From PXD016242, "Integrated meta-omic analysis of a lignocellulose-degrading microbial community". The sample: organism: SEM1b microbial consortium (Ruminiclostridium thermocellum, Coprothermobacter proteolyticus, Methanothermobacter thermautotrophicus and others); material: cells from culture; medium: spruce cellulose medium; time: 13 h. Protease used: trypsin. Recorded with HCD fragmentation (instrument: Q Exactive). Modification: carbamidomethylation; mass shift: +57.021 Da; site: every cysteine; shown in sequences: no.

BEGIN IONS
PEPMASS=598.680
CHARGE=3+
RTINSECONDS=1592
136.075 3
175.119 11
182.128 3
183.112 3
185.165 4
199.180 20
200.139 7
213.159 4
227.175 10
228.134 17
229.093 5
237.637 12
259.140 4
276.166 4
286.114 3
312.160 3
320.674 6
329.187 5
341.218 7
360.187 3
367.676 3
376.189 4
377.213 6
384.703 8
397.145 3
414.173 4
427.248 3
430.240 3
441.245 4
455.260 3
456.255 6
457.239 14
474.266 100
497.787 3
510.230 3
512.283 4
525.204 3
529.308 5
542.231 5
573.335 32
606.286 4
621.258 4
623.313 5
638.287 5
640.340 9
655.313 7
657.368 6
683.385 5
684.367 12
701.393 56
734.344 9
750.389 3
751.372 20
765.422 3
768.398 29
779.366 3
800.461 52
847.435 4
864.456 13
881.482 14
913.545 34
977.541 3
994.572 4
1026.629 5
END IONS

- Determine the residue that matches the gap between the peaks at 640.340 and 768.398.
  A residue mass of 128.059, that of glutamine (Q), matches the observed gap of 128.058.

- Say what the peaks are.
  175.119 y1, 185.165 internal-LV-28, 199.180 a2, 200.139 internal-IN-28, 213.159 internal-LV, 227.175 b2, 228.134 internal-IN, 229.093 internal-NN, 237.637 y4(2+), 259.140 y2-17, 276.166 y2, 286.114 internal-NNG, 341.218 b3, 360.187 y3-17, 377.213 y3, 414.173 internal-NNGQ, 455.260 b4, 456.255 y4-18, 457.239 y4-17, 474.266 y4, 512.283 b5, 573.335 y5, 623.313 b6-17, 640.340 b6, 683.385 y6-18, 684.367 y6-17, 701.393 y6, 750.389 b7-18, 751.372 b7-17, 768.398 b7, 800.461 y7, 864.456 b8-17, 881.482 b8, 913.545 y8, 977.541 b9-17, 994.572 b9, 1026.629 y9

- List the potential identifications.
  LINNGQQILVQVPTTR
Posterior probability: 99%

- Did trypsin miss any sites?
  Zero missed sites.

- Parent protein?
  Methyl-coenzyme M reductase II subunit beta (mrtB, P21111, Methanothermobacter thermautotrophicus), residues 105 to 120.

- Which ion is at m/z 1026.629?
  The ion observed at m/z 1026.629 is y9. It represents the last 9 residues (ILVQVPTTR), charge 1+.